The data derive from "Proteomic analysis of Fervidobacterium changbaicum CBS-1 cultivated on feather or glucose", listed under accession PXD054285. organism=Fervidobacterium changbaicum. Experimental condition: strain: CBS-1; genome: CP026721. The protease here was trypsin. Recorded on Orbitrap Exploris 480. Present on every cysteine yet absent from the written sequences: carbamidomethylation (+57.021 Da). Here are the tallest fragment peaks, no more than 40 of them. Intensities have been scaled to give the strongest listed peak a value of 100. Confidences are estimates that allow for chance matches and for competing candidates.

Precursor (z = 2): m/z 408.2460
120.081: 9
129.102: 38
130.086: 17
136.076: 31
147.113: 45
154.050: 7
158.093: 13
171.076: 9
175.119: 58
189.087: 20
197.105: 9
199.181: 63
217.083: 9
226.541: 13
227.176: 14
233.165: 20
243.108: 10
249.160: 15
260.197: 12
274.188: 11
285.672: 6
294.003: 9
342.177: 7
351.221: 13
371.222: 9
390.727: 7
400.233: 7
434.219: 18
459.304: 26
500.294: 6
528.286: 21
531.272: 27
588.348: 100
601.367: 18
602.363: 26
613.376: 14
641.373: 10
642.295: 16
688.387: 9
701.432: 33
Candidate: GRGSGLIR
Certainty: 90%
Modified residues: none
Calculated monoisotopic mass: 814.4773 Da
Precursor error: +0.1 ppm
Bond coverage: 3 of 7
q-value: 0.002
Species: Fervidobacterium changbaicum
Fragment matches:
175.119 y1
602.363 y6
528.286 b6
641.373 b7
158.093 y1-NH3
371.222 y7-NH3^2
197.105 b2-NH3
500.294 a6
613.376 a7